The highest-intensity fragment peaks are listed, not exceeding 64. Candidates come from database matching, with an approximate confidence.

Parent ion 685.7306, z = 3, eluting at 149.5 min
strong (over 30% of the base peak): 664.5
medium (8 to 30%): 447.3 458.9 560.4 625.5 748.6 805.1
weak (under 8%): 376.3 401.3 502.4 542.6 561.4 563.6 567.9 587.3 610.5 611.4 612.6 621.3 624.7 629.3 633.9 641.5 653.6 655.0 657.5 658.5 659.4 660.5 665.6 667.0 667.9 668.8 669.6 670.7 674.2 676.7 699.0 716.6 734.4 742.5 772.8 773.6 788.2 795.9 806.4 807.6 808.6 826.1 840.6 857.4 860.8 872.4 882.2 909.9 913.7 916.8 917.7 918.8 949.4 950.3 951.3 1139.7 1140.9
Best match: [+229.1629]-K[+229.1629]LTDSMDM[+15.9949]VLAK[+229.1629] [0.99]
Mods: a TMT 6/10/11-plex tag on the N-terminus, a TMT 6/10/11-plex tag on K1, oxidation on M8 and a TMT 6/10/11-plex tag on K12 | Molecular formula: C81[13C]12H162N17[15N]3O26S2 | Calculated mass: 2054.1724 Da | Bonds covered: 9 of 11 | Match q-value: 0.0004 | Protein match: Nebulin (Neb, A0A571BF58) | Protein positions: 2210-2221 | Precursor neutral mass: 2054.170 Da
Peaks accounted for:
625.5 → b7 2+
458.9 → b4 2+
748.6 → b9 2+
560.4 → y3
447.3 → y2
805.1 → b10 2+
699.0 → b8 2+
840.6 → b11 2+
376.3 → y1
567.9 → b6 2+
806.4 → y5
1139.7 → y8
502.4 → b5 2+
401.3 → b3 2+
561.4 → y3 isotope
807.6 → y5 isotope

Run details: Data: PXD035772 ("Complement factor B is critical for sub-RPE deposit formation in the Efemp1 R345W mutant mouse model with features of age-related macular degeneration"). The sample was prepared from Mus musculus. Proteolysis: trypsin. Which instrument and fragmentation? Orbitrap Fusion Lumos and CID. Fragments were measured at unit resolution, so match them within 0.5 m/z.